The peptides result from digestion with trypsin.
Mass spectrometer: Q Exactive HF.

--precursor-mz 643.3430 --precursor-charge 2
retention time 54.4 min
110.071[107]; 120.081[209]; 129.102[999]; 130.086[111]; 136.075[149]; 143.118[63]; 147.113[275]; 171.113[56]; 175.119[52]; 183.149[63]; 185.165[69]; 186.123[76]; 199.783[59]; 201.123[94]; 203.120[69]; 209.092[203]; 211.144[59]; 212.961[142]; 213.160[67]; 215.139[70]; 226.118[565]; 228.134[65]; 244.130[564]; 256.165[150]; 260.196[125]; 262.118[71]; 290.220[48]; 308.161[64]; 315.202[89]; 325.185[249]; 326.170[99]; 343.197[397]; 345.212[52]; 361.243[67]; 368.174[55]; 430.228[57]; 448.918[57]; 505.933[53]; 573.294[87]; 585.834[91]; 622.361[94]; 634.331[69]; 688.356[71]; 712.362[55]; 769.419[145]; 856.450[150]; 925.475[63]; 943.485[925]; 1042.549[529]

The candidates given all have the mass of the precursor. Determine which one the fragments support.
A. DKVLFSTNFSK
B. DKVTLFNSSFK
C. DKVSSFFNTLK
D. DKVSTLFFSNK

C, which is DKVSSFFNTLK.

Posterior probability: 0.99
Peaks accounted for: {"imm. F": 120.081, "y1-H2O": 129.102, "y1-NH3": 130.086, "y1": 147.113, "TL internal": 215.139, "b2-H2O": 226.118, "b2": 244.130, "y2": 260.196, "FN internal": 262.118, "a3": 315.202, "b3-H2O": 325.185, "b3-NH3": 326.170, "b3": 343.197, "y3": 361.243, "b4": 430.228, "y10²⁺": 585.834, "y5": 622.361, "parent-H2O²⁺": 634.331, "y6": 769.419, "y7": 856.450, "y8-H2O": 925.475, "y8": 943.485, "y9": 1042.549}